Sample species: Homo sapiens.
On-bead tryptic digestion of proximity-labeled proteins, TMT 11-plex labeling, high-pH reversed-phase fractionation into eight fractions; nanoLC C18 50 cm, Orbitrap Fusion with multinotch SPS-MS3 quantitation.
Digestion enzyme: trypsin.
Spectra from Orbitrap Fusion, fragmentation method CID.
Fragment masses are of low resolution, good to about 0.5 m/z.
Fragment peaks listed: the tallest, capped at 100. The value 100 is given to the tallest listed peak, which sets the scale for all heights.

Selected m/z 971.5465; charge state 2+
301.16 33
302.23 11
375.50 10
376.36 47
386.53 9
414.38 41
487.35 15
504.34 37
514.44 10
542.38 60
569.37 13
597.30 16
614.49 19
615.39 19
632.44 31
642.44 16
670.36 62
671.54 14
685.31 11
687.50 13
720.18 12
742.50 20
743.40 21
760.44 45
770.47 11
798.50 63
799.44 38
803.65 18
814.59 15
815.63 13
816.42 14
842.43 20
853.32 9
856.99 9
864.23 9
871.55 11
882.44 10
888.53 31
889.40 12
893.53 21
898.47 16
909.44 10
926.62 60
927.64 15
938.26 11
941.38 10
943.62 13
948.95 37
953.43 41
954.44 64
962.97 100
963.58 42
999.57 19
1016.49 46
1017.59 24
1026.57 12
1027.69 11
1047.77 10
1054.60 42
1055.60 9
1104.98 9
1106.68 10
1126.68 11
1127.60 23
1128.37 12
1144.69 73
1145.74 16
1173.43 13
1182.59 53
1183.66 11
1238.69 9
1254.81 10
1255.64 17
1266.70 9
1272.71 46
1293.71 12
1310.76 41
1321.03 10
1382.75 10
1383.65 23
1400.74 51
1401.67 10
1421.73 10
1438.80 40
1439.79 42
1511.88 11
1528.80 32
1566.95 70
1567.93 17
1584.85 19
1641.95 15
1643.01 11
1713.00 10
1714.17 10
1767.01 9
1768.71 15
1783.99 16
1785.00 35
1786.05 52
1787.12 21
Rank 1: (tmt)-ALQQQQQQQQQK(tmt) (0.99)
Formula: C76[13C]8H142N24[15N]2O26
Calculated monoisotopic mass: 1941.0798 Da
Precursor mass error: -0.7 ppm
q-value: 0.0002
Organism: Homo sapiens
Order not fixed by the main ion series: none
Peak annotations: 301.16 b1, 376.36 y1, 414.38 b2, 487.35 y2-NH3, 504.34 y2, 514.44 a3, 542.38 b3, 614.49 y3-H2O, 632.44 y3, 642.44 a4, 670.36 b4, 671.54 b4+i, 742.50 y4-H2O, 760.44 y4, 770.47 a5, 798.50 b5, 799.44 b5+i, 871.55 y5-NH3, 888.53 y5, 889.40 y5+i, 909.44 b6-NH3, 926.62 b6, 927.64 b6+i, 999.57 y6-NH3, 1016.49 y6, 1017.59 y6+i, 1026.57 a7, 1054.60 b7, 1055.60 b7+i, 1127.60 y7-NH3, 1144.69 y7, 1145.74 y7+i, 1182.59 b8, 1183.66 b8+i, 1272.71 y8, 1293.71 b9-NH3, 1310.76 b9, 1400.74 y9, 1401.67 y9+i, 1421.73 b10-NH3, 1438.80 b10, 1439.79 b10+i, 1528.80 y10, 1566.95 b11, 1567.93 b11+i, 1641.95 y11, 1643.01 y11+i